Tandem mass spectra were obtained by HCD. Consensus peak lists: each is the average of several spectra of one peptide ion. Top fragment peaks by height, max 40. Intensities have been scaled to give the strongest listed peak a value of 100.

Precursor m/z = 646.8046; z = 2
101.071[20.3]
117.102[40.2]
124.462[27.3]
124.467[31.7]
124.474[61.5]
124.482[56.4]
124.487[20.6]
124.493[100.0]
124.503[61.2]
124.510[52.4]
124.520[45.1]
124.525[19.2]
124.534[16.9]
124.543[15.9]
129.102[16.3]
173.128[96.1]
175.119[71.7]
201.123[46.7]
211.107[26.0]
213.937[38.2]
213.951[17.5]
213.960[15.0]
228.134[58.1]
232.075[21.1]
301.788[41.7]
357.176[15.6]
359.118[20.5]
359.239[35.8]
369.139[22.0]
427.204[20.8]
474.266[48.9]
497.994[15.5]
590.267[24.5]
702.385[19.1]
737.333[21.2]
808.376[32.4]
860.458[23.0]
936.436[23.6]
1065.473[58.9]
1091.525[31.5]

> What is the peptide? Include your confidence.
1. VQEQAFYHDR - confident, 99%

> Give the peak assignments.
{"y1 +R": 175.119, "y3 +HD": 427.204, "y4 +Y": 590.267, "y5 +F": 737.333, "y6 +A": 808.376, "y7 +Q": 936.436, "y8 +E": 1065.473, "b2 +VQ": 228.134, "b3 +E": 357.176, "b2-NH3": 211.107, "immonium Q": 101.071}

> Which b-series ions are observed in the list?
b2 and b3.